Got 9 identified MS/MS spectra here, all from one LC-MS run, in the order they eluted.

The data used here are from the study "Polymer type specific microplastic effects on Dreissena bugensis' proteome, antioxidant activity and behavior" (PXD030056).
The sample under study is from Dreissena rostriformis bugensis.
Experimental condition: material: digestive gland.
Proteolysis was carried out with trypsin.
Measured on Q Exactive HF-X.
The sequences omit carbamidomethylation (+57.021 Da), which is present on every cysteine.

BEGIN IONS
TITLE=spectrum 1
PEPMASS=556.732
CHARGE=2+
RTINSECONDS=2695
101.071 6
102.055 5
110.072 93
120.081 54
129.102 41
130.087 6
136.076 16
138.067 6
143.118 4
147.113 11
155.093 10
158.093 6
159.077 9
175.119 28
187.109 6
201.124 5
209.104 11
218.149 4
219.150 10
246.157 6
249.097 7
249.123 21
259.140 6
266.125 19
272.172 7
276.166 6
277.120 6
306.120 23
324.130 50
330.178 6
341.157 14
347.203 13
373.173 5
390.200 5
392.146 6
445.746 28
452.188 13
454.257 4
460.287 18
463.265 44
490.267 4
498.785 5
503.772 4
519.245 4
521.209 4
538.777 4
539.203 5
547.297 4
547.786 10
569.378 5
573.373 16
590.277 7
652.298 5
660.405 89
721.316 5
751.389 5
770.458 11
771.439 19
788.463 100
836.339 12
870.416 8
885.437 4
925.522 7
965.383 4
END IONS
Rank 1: FEDMAEQDK
Confidence: high, 90%
Lower-ranked matches: none close
PTMs: none | Monoisotopic mass: 1111.4492 Da | Backbone bonds with an ion: 7 of 8 | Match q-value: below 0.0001
Peak identities: 147.113 y1+; 390.200 y3+; 519.245 y4+; 590.277 y5+; 721.316 y6+; 836.339 y7+; 965.383 y8+; 277.120 b2+; 392.146 b3+; 129.102 y1-H2O+; 130.087 y1-NH3+; 373.173 y3-NH3+; 249.123 a2+; 101.071 Q immonium; 102.055 E immonium; 120.081 F immonium
Probably mixed in: DAHQSLLATR [z=2] - 175.119 y1+; 276.166 y2+; 324.130 b3+; 347.203 y3+; 452.188 b4+; 460.287 y4+; 573.373 y5+; 660.405 y6+; 788.463 y7+; 925.522 y8+

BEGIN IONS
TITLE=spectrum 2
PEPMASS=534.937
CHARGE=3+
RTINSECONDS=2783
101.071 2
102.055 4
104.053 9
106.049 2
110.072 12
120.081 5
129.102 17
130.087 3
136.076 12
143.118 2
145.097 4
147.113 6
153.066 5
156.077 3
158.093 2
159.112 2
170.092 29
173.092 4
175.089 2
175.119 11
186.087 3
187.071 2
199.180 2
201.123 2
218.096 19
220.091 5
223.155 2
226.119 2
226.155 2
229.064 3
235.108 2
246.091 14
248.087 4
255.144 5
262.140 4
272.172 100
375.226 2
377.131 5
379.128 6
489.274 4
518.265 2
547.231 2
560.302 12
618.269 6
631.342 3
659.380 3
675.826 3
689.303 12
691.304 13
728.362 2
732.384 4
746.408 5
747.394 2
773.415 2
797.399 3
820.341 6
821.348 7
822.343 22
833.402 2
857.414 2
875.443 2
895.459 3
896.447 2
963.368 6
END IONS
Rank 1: VKENAGEESVANLDK
Confidence: high, 90%
Lower-ranked matches: none close
PTMs: none | Monoisotopic mass: 1601.7897 Da | Backbone bonds with an ion: 8 of 14 | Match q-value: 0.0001
Peak identities: 147.113 y1+; 262.140 y2+; 375.226 y3+; 489.274 y4+; 560.302 y5+; 659.380 y6+; 746.408 y7+; 875.443 y8+; 728.362 b7+; 857.414 b8+; 129.102 y1-H2O+; 130.087 y1-NH3+; 102.055 E immonium

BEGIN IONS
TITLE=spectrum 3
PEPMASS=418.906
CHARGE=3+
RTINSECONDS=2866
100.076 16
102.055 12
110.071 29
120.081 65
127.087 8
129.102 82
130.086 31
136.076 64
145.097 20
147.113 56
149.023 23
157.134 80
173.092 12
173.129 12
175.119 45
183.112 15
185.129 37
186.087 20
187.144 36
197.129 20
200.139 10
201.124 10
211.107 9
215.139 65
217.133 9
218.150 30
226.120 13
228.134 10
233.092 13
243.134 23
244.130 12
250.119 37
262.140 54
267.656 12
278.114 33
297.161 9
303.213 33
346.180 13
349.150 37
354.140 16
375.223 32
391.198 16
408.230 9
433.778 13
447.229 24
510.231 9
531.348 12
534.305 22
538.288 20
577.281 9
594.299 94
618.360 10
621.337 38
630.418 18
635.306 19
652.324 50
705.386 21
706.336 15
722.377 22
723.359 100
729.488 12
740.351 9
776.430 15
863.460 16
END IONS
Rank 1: ATSEHVVLTVAK
Confidence: high, 90%
Lower-ranked matches: none close
PTMs: none | Monoisotopic mass: 1253.6980 Da | Backbone bonds with an ion: 7 of 11 | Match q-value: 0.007
Peak identities: 147.113 y1+; 218.150 y2+; 531.348 y5+; 630.418 y6+; 729.488 y7+; 433.778 y8++; 173.092 b2+; 129.102 y1-H2O+; 130.086 y1-NH3+; 200.139 y2-H2O+; 201.124 y2-NH3+; 145.097 a2+; 102.055 E immonium; 110.071 H immonium

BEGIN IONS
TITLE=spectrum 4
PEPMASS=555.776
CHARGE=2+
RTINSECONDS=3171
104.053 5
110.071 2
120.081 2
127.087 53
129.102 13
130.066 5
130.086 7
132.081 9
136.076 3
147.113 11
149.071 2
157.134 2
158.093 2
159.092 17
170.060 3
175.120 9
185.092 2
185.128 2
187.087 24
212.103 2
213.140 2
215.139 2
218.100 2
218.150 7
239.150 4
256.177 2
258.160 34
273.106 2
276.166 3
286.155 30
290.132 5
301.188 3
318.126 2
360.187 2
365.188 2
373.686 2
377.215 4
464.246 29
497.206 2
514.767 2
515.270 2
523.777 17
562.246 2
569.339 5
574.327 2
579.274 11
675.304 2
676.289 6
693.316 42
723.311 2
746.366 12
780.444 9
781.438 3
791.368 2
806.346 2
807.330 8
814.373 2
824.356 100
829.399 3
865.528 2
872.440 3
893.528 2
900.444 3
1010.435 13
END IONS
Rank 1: VRFPMDM[Oxidation]AK
Confidence: high, 90%
Lower-ranked matches: none close
PTMs: oxidation on M7 | Monoisotopic mass: 1109.5362 Da | Backbone bonds with an ion: 4 of 8 | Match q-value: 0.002
Peak identities: 147.113 y1+; 218.150 y2+; 365.188 y3+; 256.177 b2+; 746.366 b6+; 373.686 b6++; 129.102 y1-H2O+; 130.086 y1-NH3+; 301.188 y3-CH4SO+; 239.150 b2-NH3+; 829.399 b7-CH4SO+; 900.444 b8-CH4SO+; 523.777 parent-CH4SO++; 104.053 M immonium; 120.081 F immonium

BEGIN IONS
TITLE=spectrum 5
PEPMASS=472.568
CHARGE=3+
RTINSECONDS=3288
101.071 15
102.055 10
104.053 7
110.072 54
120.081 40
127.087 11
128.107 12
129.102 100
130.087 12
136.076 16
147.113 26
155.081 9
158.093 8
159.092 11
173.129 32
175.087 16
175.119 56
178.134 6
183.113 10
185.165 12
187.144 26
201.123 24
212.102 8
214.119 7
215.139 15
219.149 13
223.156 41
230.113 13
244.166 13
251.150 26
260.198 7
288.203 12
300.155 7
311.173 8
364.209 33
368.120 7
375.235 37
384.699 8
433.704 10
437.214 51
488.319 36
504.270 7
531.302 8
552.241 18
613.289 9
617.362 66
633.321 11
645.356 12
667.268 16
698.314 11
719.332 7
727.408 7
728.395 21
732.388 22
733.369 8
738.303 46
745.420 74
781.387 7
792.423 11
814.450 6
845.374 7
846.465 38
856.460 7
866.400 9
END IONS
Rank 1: HIADIKADDFDR
Confidence: very high, 99%
Lower-ranked matches: none close
PTMs: none | Monoisotopic mass: 1414.6841 Da | Backbone bonds with an ion: 7 of 11 | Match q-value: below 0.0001
Peak identities: 175.119 y1+; 552.241 y4+; 667.268 y5+; 738.303 y6+; 866.400 y7+; 433.704 y7++; 251.150 b2+; 437.214 b4+; 158.093 y1-NH3+; 223.156 a2+; 300.155 int. IAD; 110.072 H immonium; 120.081 F immonium

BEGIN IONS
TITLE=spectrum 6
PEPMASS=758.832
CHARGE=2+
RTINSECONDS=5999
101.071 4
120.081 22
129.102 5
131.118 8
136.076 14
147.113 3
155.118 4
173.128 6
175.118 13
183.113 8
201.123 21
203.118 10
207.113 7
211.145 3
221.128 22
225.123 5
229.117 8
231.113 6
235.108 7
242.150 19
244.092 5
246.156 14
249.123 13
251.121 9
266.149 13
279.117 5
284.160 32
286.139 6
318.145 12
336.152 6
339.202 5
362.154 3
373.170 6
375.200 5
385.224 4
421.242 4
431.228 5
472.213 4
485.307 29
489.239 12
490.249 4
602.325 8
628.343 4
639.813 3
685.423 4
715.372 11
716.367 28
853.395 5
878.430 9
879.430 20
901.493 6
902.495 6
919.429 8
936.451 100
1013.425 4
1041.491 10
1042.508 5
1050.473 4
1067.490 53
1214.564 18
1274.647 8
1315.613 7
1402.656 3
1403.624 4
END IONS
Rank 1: LDGAFCDFTVEDK
Confidence: high, 90%
Lower-ranked matches: none close
PTMs: only the fixed ones | Monoisotopic mass: 1515.6552 Da | Backbone bonds with an ion: 6 of 12 | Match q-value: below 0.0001
Peak identities: 147.113 y1+; 490.249 y4+; 853.395 y7+; 1013.425 y8+; 229.117 b2+; 286.139 b3+; 129.102 y1-H2O+; 373.170 y3-H2O+; 201.123 a2+; 120.081 F immonium

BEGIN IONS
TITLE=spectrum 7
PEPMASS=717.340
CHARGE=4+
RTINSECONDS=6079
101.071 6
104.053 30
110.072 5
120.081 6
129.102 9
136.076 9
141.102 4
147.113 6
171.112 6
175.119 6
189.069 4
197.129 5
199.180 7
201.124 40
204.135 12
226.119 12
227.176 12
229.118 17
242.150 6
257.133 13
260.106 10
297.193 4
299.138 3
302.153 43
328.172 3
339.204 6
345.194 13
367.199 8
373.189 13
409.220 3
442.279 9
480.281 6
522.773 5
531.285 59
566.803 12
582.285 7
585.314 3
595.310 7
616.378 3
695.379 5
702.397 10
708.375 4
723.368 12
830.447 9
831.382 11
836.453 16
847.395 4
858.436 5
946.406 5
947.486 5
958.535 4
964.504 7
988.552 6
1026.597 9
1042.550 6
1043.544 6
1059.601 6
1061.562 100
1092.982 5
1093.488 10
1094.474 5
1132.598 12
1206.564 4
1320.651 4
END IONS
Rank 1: DIVGPSIWTSHDYHDTPDQPYPAVR
Confidence: high, 90%
Lower-ranked matches: none close
PTMs: none | Monoisotopic mass: 2865.3358 Da | Backbone bonds with an ion: 6 of 24 | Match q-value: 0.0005
Peak identities: 175.119 y1+; 442.279 y4+; 702.397 y6+; 830.447 y7+; 1092.982 y18++; 229.118 b2+; 367.199 b4-H2O+; 201.124 a2+; 101.071 Q immonium; 110.072 H immonium; 136.076 Y immonium; 1093.488 y18++ 13C
Probably mixed in: LGMAPQIQDLYGK [z=2] - 147.113 y1+; 171.112 b2+; 204.135 y2+; 302.153 b3+; 373.189 b4+; 480.281 y4+; 595.310 y5+; 723.368 y6+; 836.453 y7+; 1061.562 y9+; 1132.598 y10+

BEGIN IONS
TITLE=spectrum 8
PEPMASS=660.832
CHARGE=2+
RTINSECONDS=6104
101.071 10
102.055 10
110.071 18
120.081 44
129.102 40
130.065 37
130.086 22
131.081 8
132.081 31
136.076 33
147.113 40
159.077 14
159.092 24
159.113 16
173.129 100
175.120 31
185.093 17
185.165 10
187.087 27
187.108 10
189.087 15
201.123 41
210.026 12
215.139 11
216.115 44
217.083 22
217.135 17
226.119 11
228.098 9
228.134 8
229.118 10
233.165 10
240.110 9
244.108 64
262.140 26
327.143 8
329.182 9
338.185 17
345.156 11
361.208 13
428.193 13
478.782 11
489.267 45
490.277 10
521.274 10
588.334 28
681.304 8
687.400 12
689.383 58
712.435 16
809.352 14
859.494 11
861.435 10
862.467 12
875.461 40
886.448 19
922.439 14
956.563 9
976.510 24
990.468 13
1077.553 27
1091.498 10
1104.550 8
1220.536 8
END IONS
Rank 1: GWTTWTVGAVDK
Confidence: very high, 99%
Lower-ranked matches: none close
PTMs: none | Monoisotopic mass: 1319.6510 Da | Backbone bonds with an ion: 9 of 11 | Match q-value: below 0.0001
Peak identities: 147.113 y1+; 262.140 y2+; 361.208 y3+; 489.267 y5+; 588.334 y6+; 689.383 y7+; 875.461 y8+; 976.510 y9+; 1077.553 y10+; 244.108 b2+; 345.156 b3+; 129.102 y1-H2O+; 130.086 y1-NH3+; 327.143 b3-H2O+; 428.193 b4-H2O+; 216.115 a2+; 228.134 int. VGA; 329.182 int. TVGA; 159.092 W immonium

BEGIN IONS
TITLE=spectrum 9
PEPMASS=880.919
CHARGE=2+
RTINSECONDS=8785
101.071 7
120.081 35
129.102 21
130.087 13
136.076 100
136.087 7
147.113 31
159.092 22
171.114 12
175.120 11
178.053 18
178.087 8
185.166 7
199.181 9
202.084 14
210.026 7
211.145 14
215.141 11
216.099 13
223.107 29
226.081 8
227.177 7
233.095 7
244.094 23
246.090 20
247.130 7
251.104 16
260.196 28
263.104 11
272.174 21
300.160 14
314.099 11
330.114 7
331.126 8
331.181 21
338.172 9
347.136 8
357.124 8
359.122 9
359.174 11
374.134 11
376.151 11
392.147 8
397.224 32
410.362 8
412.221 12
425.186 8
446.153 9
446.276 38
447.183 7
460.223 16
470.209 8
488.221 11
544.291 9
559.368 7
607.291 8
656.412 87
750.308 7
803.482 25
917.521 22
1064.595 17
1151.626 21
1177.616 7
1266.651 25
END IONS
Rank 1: YSDEDSFNFPLWIK
Confidence: high, 90%
Lower-ranked matches: none close
PTMs: none | Monoisotopic mass: 1759.8094 Da | Backbone bonds with an ion: 10 of 13 | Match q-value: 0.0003
Peak identities: 147.113 y1+; 260.196 y2+; 446.276 y3+; 656.412 y5+; 803.482 y6+; 917.521 y7+; 1064.595 y8+; 1151.626 y9+; 1266.651 y10+; 251.104 b2+; 129.102 y1-H2O+; 130.087 y1-NH3+; 233.095 b2-H2O+; 223.107 a2+; 211.145 int. PL; 359.174 int. NFP; 397.224 int. PLW; 544.291 int. FPLW; 120.081 F immonium; 136.076 Y immonium; 159.092 W immonium